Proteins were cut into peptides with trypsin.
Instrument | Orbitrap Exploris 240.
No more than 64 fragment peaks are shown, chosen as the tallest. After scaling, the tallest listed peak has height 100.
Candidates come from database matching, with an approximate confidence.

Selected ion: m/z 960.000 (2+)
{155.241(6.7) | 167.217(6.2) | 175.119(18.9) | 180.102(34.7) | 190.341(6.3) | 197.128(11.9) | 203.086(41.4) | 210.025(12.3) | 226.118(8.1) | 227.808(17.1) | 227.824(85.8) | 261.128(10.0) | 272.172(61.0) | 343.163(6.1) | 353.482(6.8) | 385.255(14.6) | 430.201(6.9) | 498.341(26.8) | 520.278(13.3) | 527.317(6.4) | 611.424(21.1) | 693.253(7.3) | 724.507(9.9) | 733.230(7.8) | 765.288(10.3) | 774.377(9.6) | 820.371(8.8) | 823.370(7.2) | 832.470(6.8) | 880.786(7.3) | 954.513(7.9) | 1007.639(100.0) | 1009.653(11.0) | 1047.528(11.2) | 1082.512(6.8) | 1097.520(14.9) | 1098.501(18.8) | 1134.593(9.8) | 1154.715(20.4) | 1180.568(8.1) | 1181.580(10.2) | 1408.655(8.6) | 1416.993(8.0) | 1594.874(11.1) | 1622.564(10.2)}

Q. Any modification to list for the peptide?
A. Yes. Present: oxidation on M2 and oxidation on M5.

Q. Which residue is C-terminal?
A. R (arginine).

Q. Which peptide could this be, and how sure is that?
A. LM[Oxidation]NDM[Oxidation]QFPWLILIPR, probability 99%

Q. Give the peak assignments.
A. 175.119 y1; 197.128 b2-CH4SO; 261.128 b2; 272.172 y2; 385.255 y3; 498.341 y4; 611.424 y5; 724.507 y6; 765.288 b6; 1007.639 y8; 1154.715 y9; 1594.874 y13-CH4SO

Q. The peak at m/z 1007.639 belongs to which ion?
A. The signal at m/z 1007.639 corresponds to y8, namely the last 8 residues (PWLILIPR), charge 1+.

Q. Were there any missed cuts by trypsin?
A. None.

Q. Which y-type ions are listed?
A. y1, y2, y3, y4, y5, y6, y8 and y9.